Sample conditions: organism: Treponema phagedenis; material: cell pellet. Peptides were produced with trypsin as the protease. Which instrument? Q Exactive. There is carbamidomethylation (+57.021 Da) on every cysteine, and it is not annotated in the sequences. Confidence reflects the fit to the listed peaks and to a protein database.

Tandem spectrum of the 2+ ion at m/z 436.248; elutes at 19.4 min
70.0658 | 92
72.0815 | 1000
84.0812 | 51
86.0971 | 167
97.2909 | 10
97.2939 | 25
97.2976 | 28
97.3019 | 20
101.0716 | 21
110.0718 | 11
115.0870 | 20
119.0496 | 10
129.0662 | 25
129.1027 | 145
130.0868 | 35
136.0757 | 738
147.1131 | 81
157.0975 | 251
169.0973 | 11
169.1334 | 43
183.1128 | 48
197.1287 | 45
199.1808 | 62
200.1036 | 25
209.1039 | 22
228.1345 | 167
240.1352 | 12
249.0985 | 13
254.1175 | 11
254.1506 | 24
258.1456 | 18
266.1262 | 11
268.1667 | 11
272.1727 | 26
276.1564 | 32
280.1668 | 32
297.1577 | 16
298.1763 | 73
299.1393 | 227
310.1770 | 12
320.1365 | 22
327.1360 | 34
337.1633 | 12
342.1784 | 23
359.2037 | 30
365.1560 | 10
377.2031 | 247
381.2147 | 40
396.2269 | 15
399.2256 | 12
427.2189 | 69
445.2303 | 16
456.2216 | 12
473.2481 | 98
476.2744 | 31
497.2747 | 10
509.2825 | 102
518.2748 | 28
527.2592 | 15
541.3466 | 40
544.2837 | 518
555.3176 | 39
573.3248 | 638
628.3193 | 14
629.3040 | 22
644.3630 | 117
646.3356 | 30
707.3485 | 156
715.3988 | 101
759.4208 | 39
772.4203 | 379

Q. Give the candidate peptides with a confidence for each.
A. VGAAPVTEK
Probability correct: 0.99

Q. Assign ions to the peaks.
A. {"immonium V": 72.0815, "y5": 573.3248, "y8": 772.4203, "b2": 157.0975, "y3": 377.2031, "b3": 228.1345, "a2": 129.1027, "y6": 644.3630, "y7": 715.3988, "immonium P": 70.0658, "y1": 147.1131, "internal PVT": 298.1763, "internal PVTE": 427.2189, "immonium K-NH3": 84.0812, "internal PV": 197.1287, "internal PV-CO": 169.1334, "y5-H2O": 555.3176, "y1-NH3": 130.0868, "internal PVT-H2O": 280.1668, "y2": 276.1564, "y4": 476.2744, "internal GA": 129.0662, "internal GAA": 200.1036, "internal GA-CO": 101.0716, "y2-H2O": 258.1456, "internal GAAP": 297.1577, "b5": 396.2269, "internal AAP": 240.1352, "internal AP": 169.0973, "internal APV": 268.1667}
Likely co-fragmented peptide: YYANSPR/2 at m/z 435.71, with y2 272.1727, b2 327.1360, y3 359.2037, y4 473.2481, y5 544.2837, y6 707.3485